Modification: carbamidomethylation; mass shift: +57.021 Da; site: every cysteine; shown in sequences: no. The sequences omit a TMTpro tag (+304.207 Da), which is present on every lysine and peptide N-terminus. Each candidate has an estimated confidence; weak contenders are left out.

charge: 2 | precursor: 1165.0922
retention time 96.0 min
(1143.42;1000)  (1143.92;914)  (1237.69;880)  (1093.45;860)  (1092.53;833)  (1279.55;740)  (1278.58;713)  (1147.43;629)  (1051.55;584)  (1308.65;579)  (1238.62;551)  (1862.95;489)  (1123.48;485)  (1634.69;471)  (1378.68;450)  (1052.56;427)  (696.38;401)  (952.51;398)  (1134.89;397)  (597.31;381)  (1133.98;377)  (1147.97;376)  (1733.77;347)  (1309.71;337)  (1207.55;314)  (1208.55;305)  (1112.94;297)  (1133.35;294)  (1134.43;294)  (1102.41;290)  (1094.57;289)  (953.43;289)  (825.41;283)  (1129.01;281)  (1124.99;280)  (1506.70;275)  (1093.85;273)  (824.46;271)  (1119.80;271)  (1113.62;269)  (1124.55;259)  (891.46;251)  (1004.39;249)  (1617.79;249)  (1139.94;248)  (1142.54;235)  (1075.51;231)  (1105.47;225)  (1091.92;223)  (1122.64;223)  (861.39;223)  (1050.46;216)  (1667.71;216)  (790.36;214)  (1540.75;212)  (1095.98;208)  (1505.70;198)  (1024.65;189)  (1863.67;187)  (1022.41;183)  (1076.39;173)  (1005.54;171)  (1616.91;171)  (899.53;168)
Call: YEVQQVADCAAQLLCTR
Probability: 90%
Modified residues: only the fixed ones
Chemical formula: C92[13C]7H162N26[15N]2O32S2
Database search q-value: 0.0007
Taxon: Streptomyces formicae
Observed mass: 2328.170 Da
Order taken from the database: Y1-E2, C9-A10, L13-R17
Fragment assignments: y6 = 790.36, y7 = 861.39, y9 = 1092.53, y10 = 1207.55, y11 = 1278.58, y13 = 1505.70, b2 = 597.31, b3 = 696.38, b4 = 824.46, b5 = 952.51, b6 = 1051.55, b7 = 1122.64, b8 = 1237.69, b12 = 1667.71, y9-NH3 = 1075.51, b7-NH3 = 1105.47, b5 M+1 = 953.43, b6 M+1 = 1052.56, y9-NH3 M+1 = 1076.39, b8 M+1 = 1238.62

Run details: The biological source of the sample is Streptomyces formicae. Experimental condition: material: whole-cell biomass; medium: SFM agar; time: 5 days growth. The peptides result from digestion with trypsin. Setup: Orbitrap Eclipse, CID. MS2 resolution: low (0.5 m/z tolerance).